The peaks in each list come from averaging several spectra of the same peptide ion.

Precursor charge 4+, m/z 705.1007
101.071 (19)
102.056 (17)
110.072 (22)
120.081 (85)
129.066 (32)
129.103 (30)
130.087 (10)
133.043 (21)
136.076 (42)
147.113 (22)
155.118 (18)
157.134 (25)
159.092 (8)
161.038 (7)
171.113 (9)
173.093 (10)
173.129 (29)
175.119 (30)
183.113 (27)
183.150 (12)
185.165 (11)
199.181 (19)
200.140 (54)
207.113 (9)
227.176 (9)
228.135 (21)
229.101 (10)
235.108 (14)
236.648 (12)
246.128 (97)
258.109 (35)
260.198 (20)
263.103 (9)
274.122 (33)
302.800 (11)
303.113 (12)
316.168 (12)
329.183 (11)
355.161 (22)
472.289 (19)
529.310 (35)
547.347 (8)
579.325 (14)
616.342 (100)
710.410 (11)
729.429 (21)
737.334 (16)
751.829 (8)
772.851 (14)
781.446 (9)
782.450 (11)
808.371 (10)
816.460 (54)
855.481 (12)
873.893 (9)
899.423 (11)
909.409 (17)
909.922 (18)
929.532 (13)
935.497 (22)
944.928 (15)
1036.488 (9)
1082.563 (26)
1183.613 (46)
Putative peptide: C(+57.02)LAAC(+57.02)IFDEHREPFAAISISGPISR
Estimated confidence: 90%
Formula: C123H193N35O37S2
Calculated monoisotopic mass: 2816.3738 Da
Intensity explained: 48%
Protein: Transcriptional repressor IclR (iclR, P16528)
Order taken from the database: C1-L2, A3-E12, P13-F14, P22-S24
Annotated peaks:
m/z 102.056: immonium E
m/z 110.072: immonium H
m/z 120.081: immonium F
m/z 133.043: a1+
m/z 175.119: y1+
m/z 228.135: y4-NH3++
m/z 235.108: internal FD-CO
m/z 236.648: y4++
m/z 246.128: a2+
m/z 263.103: internal FD
m/z 274.122: b2+
m/z 303.113: internal AAC(+57.02)
m/z 316.168: internal PFA
m/z 472.289: y4+
m/z 529.310: y5+
m/z 616.342: y6+
m/z 729.429: y7+
m/z 751.829: b12++
m/z 816.460: y8+
m/z 873.893: b14++
m/z 909.409: b15++
m/z 909.922: b15++ iso1
m/z 944.928: b16++

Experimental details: organism=Escherichia coli. Method used for fragmentation: HCD.